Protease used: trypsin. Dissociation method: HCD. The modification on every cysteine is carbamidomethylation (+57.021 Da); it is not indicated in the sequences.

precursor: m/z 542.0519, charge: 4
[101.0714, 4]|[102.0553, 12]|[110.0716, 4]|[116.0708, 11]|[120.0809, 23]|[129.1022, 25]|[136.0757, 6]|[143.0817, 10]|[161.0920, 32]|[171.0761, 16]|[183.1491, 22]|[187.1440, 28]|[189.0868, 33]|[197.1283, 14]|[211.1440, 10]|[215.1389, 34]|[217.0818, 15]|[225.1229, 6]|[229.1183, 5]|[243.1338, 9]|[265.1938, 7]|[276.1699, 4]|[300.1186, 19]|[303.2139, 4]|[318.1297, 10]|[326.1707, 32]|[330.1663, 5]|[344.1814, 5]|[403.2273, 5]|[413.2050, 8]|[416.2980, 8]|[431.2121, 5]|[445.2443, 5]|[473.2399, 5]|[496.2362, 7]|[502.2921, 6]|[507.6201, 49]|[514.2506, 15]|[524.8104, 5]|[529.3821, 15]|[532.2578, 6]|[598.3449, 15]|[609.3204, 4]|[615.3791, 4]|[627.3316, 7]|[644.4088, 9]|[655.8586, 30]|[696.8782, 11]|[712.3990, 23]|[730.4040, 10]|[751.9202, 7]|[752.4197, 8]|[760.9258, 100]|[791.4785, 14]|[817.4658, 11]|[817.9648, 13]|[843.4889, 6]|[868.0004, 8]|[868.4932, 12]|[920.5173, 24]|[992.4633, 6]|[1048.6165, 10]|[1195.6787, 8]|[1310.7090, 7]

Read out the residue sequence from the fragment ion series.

The precursor at m/z 542.0519, charge 4+, has a neutral mass of 2164.178 Da.

Here is the y series, read from the C-terminus and starting from water plus a proton (19.018):
y2 303.2139: +284.1961 = a gap that may be K + R (this step gives no order)
y3 416.2980: +113.0841 = L/I
y4 529.3821: +113.0841 = L/I
y5 644.4088: +115.0267 = D
y6 791.4785: +147.0697 = F
y7 920.5173: +129.0388 = E
y8 1048.6165: +128.0992 = K
y9 1195.6787: +147.0622 = F
y10 1310.7090: +115.0303 = D
The gap from the last y ion to the whole peptide (MH+) is 854.48, which corresponds to a gap that this step does not resolve

Take a proton (1.007) as the start and read the b series from the N-terminus:
b2 189.0868: +188.0795 = a gap that may be G + M, or S + T (this step gives no order)
b3 318.1297: +129.0429 = E
b4 431.2121: +113.0824 = L/I
b5 532.2578: +101.0457 = T

Across the two ladders, b 532.2578 to the complement of y 1310.7090: 323.23 = a gap that this step does not resolve

So far the sequence reads [188.0795 Da]ELT[323.23 Da]DFKEFDLL[284.1961 Da], with masses in place of the unread parts. L = Leu or Ile.

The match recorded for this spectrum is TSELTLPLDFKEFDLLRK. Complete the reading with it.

TS accounts for the 188.0795 gap (calc. 188.080).
LPL accounts for the 323.23 gap (calc. 323.221).
RK accounts for the 284.1961 gap (calc. 284.196).
Whole peptide: calculated 2164.178 Da, measured 2164.178.

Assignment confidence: secure, 99%
Explained peaks: immonium E = 102.0553, immonium F = 120.0809, y1-H2O = 129.1022, a2 = 161.0920, b2-H2O = 171.0761, int. LP-CO = 183.1491, int. LT-CO = 187.1440, b2 = 189.0868, int. LT-H2O = 197.1283, int. LP = 211.1440, int. LT = 215.1389, int. SE = 217.0818, int. EL-H2O = 225.1229, int. LD = 229.1183, int. EL = 243.1338, y4(2+) = 265.1938, int. FK = 276.1699, b3-H2O = 300.1186, y2 = 303.2139, b3 = 318.1297, int. PLD = 326.1707, int. SEL = 330.1663, int. ELT = 344.1814, b4-H2O = 413.2050, y3 = 416.2980, b4 = 431.2121, int. PLDF = 473.2399, y12(3+) = 507.6201, b5-H2O = 514.2506, y8(2+) = 524.8104, y4 = 529.3821, b5 = 532.2578, y9(2+) = 598.3449, b6-H2O = 627.3316, y5 = 644.4088, y10(2+) = 655.8586, y11(2+) = 712.3990, y12-H2O(2+) = 751.9202, y12-NH3(2+) = 752.4197, y12(2+) = 760.9258, y6 = 791.4785, y13(2+) = 817.4658, y13(2+) iso1 = 817.9648, y14(2+) = 868.0004, y7 = 920.5173, y8 = 1048.6165, y9 = 1195.6787, y10 = 1310.7090